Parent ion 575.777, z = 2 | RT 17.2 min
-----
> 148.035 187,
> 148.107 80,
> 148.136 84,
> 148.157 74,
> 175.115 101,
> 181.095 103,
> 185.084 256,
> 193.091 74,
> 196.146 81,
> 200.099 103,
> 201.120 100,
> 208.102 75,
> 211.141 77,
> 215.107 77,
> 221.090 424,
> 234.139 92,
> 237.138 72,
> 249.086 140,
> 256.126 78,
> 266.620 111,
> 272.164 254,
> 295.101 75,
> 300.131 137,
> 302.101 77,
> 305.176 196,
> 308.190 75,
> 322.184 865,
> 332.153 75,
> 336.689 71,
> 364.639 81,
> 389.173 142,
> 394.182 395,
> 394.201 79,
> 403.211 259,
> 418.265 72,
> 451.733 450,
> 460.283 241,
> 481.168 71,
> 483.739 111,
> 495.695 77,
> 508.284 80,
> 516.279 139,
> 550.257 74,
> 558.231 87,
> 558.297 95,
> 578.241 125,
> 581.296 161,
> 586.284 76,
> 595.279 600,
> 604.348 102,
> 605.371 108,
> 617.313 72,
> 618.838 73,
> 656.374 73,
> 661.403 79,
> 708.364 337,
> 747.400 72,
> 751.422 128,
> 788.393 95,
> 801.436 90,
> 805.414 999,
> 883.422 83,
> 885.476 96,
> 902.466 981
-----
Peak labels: 175.115 y1+ | 211.141 int(PL) | 249.086 b2+ | 308.190 int(PPL) | 322.184 y2+ | 394.201 y7-H2O++ | 403.211 y7++ | 451.733 y8++ | 581.296 int(PPLTGD) | 595.279 y5+ | 708.364 y6+ | 788.393 y7-NH3+ | 805.414 y7+ | 902.466 y8+
Putative IDs:
  M[Oxidation]TPPLTGDFR (99%)
PTMs: oxidation on M1
Chemical formula: C50H79N13O16S
Calculated monoisotopic mass: 1149.5488 Da
Explained intensity: 47%
Bonds covered: 6 of 9
Observed mass: 1149.539 Da

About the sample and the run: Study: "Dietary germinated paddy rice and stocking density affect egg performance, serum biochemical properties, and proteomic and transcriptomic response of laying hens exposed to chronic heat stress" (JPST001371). The sample comes from Gallus gallus. Cleaved with trypsin.